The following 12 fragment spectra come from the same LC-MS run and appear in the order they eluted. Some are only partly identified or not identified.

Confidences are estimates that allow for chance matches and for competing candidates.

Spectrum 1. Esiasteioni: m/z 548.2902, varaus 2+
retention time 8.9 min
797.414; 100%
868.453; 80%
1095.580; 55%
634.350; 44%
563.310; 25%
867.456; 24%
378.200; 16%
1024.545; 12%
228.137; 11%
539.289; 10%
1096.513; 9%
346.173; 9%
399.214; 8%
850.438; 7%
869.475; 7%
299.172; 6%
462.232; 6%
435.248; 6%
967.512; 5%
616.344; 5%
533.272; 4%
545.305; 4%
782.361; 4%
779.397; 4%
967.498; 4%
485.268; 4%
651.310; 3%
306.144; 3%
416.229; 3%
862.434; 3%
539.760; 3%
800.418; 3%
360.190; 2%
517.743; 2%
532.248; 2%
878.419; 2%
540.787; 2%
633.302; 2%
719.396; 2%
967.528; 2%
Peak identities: 378.200 y4+, 563.310 y5+, 634.350 y6+, 797.414 y7+, 399.214 y7++, 868.453 y8+, 967.528 y9+, 1024.545 y10+, 228.137 b3+, 299.172 b4+, 462.232 b5+, 533.272 b6+, 862.434 b9+, 360.190 y4-H2O+, 545.305 y5-H2O+, 616.344 y6-H2O+, 779.397 y7-H2O+, 850.438 y8-H2O+, 539.289 p-H2O++, 1095.580 p+, 306.144 internal-AYA
Best hit: AGVAYAK[Carbamidomethyl]GSSK
How sure: likely, 75%

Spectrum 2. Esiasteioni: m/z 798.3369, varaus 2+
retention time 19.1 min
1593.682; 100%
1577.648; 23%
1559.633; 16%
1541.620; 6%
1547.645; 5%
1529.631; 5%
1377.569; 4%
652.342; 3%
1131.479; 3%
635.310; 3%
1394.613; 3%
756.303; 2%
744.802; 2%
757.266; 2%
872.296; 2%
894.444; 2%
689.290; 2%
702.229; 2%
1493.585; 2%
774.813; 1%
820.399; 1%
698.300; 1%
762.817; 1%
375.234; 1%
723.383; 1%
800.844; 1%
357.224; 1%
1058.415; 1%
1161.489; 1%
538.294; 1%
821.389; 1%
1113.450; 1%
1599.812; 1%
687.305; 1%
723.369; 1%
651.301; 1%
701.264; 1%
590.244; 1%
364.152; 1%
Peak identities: 375.234 y3+, 538.294 y4+, 652.342 y5+, 723.383 y6+, 894.444 y8+, 1161.489 y11+, 698.300 y13++, 762.817 y14++, 364.152 b3+, 702.229 b7+, 357.224 y3-H2O+, 635.310 y5-NH3+, 820.399 y7-NH3+, 1377.569 y13-H2O+, 689.290 y13-H2O++
Best hit: AEYAGGEGNANYSIR + an aluminium ion in place of three protons (+23.958 Da) (site open)
How sure: toss-up, 40%

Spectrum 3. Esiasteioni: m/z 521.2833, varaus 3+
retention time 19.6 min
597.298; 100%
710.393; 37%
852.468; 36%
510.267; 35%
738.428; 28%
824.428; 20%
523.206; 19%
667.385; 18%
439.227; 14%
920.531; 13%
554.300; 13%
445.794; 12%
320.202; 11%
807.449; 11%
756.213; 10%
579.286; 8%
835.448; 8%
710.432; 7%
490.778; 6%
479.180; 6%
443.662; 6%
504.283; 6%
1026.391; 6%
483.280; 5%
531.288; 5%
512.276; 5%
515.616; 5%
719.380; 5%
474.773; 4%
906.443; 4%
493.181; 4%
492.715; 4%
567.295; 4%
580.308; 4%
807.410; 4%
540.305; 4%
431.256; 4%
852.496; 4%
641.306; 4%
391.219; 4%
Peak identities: 439.227 y3+, 510.267 y4+, 597.298 y5+, 710.393 y6+, 824.428 y7+, 554.300 b4+, 667.385 b5+, 738.428 b6+, 852.468 b7+, 483.280 b8++, 579.286 y5-H2O+, 807.410 y7-NH3+, 835.448 b7-NH3+, 474.773 b8-NH3++, 710.432 a6+, 515.616 p-NH3+++
Best hit: RPK[Carbamidomethyl]DLANLSATYR
How sure: likely, 70%

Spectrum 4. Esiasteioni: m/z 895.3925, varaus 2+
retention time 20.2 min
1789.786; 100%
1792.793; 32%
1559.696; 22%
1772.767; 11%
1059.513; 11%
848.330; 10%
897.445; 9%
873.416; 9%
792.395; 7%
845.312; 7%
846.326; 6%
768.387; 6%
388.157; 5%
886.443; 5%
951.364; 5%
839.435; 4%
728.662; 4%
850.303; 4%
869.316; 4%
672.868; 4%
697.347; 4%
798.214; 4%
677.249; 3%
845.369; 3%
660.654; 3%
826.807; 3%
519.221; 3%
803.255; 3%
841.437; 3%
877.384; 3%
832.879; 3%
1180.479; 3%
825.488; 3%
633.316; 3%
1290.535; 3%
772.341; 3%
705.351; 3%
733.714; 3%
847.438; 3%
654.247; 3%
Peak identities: 697.347 y6+, 768.387 y7+, 839.435 y8+, 1059.513 y10+, 1559.696 y16+, 951.364 b10+, 1180.479 b13+, 1290.535 b14-H2O+, 1789.786 p+
Best hit: TESSAN[Ammonia-loss]ASYGAASQTSFK
How sure: long shot, 35%

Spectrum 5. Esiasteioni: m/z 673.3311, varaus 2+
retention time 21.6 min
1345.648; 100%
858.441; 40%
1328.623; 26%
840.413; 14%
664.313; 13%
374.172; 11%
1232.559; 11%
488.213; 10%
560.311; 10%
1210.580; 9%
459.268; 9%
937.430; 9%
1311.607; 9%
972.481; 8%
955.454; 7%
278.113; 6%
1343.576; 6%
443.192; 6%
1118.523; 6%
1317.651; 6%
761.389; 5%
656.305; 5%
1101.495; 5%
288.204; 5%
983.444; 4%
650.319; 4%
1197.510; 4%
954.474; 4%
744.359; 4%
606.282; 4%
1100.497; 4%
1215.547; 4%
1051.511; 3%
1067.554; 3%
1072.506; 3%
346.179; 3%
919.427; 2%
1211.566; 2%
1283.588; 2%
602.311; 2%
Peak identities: 288.204 y2+, 459.268 y4+, 560.311 y5+, 761.389 y7+, 858.441 y8+, 972.481 y9+, 374.172 b3+, 488.213 b4+, 744.359 y7-NH3+, 954.474 y9-H2O+, 955.454 y9-NH3+, 1067.554 y10-H2O+, 346.179 a3+, 664.313 p-H2O++, 1345.648 p+
Best hit: YN[Ammonia-loss]INPSNTGNLR
How sure: long shot, 35%

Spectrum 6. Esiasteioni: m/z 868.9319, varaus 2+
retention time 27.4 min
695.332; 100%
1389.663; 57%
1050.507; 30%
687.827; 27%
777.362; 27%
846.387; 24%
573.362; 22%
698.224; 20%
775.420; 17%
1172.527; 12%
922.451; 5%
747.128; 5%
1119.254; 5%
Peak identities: 573.362 y5+, 775.420 y7+, 922.451 y8+, 1050.507 y9+, 1389.663 y12+, 695.332 y12++
Best hit: AIYPNQQM[Oxidation]DSELIAK
How sure: very likely, 90%
Chemical formula: C75H121N19O26S

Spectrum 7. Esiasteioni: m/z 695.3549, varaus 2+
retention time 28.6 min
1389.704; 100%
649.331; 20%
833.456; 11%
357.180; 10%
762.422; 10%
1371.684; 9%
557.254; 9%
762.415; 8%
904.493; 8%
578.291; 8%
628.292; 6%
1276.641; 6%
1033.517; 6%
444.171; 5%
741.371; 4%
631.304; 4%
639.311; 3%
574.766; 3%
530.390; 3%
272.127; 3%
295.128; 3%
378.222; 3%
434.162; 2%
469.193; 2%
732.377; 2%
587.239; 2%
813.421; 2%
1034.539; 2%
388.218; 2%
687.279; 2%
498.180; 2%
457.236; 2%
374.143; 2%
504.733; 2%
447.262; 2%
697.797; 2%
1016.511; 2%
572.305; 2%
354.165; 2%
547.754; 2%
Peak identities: 447.262 y5+, 578.291 y6+, 649.331 y7+, 762.415 y8+, 833.456 y9+, 904.493 y10+, 1033.517 y11+, 1276.641 y13+, 357.180 b3+, 557.254 b5+, 628.292 b6+, 741.371 b7+, 1016.511 y11-NH3+, 572.305 y12-H2O++, 469.193 b4-NH3+, 1389.704 p+, 444.171 internal-N[Deamidated]QEA
Best hit: LN[Deamidated]QEAAIAMTAGAK
How sure: likely, 70%
Could also be: LNQ[Deamidated]EAAIAMTAGAK (long shot, 30%)
Same sequence; the site is what is uncertain.

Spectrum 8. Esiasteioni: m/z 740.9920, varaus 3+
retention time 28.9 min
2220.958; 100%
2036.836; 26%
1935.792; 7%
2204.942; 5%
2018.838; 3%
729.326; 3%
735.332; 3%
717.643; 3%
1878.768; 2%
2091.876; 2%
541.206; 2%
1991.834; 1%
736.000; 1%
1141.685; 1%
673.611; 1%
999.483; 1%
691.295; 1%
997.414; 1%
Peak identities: 1878.768 y17+, 1935.792 y18+, 2036.836 y19+, 2018.838 y19-H2O+, 735.332 p-NH3+++, 2220.958 p+
Best hit: ALTGSYATYDAQVSTGYETGK, carrying a potassium ion in place of a proton (+37.956 Da) at an undetermined site
How sure: long shot, 25%

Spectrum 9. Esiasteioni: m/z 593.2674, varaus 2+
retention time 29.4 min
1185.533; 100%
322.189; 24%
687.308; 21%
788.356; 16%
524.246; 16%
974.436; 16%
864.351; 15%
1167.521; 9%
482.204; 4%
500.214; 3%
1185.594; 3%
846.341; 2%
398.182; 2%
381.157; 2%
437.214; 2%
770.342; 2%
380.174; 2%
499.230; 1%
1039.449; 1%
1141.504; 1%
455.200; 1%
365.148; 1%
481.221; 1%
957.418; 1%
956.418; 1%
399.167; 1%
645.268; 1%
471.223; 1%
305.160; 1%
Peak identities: 322.189 y2+, 437.214 y3+, 524.246 y4+, 687.308 y5+, 788.356 y6+, 974.436 y7+, 398.182 b3+, 499.230 b4+, 864.351 b7+, 305.160 y2-NH3+, 770.342 y6-H2O+, 956.418 y7-H2O+, 957.418 y7-NH3+, 380.174 b3-H2O+, 381.157 b3-NH3+, 481.221 b4-H2O+, 482.204 b4-NH3+, 645.268 b5-NH3+, 846.341 b7-H2O+, 1185.533 p+
Best hit: QT[Dehydrated]WTYSDFR
How sure: very likely, 90%
Chemical formula: C55H72N14O16

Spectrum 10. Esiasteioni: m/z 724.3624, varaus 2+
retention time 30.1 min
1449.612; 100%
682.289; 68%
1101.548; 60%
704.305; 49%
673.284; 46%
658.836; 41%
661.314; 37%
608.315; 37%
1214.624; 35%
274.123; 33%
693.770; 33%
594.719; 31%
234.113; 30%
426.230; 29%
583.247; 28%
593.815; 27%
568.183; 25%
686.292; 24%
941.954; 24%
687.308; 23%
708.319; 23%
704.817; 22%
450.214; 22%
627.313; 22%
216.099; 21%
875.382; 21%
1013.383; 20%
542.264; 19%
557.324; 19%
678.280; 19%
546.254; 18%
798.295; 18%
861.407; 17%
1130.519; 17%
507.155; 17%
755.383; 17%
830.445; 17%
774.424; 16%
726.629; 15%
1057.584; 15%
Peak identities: 234.113 y2+, 557.324 b5+, 1101.548 b10+, 1214.624 b11+, 216.099 y2-H2O+, 426.230 b4-H2O+, 542.264 b10-H2O++
Best hit: IKSDIDSLDNITN
How sure: toss-up, 55%

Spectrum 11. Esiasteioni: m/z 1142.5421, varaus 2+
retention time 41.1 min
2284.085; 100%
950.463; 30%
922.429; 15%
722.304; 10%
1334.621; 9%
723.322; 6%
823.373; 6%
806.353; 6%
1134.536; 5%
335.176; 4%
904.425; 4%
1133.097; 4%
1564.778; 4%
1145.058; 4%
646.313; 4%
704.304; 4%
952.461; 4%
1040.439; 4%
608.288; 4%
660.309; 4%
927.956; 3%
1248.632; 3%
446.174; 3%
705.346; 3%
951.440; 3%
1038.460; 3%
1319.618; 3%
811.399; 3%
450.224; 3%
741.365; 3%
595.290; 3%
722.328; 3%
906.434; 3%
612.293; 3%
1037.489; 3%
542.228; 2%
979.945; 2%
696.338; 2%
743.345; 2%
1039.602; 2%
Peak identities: 950.463 y9+, 722.328 b6+, 823.373 b7+, 922.429 b8+, 1037.489 b9+, 1134.536 b10+, 1334.621 b12+, 542.228 b5-NH3+, 704.304 b6-H2O+, 806.353 b7-NH3+, 904.425 b8-H2O+, 2284.085 p+
Best hit: GEMLQYTVN[Deamidated]PSIPASTFNADK
How sure: long shot, 20%
Could also be: GEMLQYTVNPSIPASTFN[Deamidated]ADK (long shot, 5%)
Same sequence; the site is what is uncertain.

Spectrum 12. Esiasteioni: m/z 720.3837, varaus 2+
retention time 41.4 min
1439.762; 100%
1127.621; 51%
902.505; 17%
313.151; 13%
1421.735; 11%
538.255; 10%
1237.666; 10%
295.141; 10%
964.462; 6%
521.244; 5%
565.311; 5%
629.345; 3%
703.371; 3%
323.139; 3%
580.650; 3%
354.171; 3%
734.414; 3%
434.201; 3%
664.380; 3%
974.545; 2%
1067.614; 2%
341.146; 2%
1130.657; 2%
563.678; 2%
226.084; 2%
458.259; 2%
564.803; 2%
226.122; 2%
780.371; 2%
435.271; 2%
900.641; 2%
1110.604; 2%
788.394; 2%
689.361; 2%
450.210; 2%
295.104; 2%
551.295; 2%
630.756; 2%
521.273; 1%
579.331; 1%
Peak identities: 435.271 y3+, 734.414 y6+, 902.505 y8+, 1127.621 y11+, 313.151 b3+, 538.255 b6+, 1110.604 y11-NH3+, 1237.666 y12-H2O+, 295.141 b3-H2O+, 521.244 b6-NH3+, 1439.762 p+
Best hit: PSQPGAPAALDLFR
How sure: likely, 75%

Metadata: The sample under study is from Caulobacter vibrioides NA1000. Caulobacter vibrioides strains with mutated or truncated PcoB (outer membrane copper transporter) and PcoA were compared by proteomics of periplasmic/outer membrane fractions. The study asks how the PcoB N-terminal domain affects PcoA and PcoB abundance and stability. Experimental condition: strain: NA1000; medium: PYE. The protease here was trypsin. Which instrument? timsTOF Pro.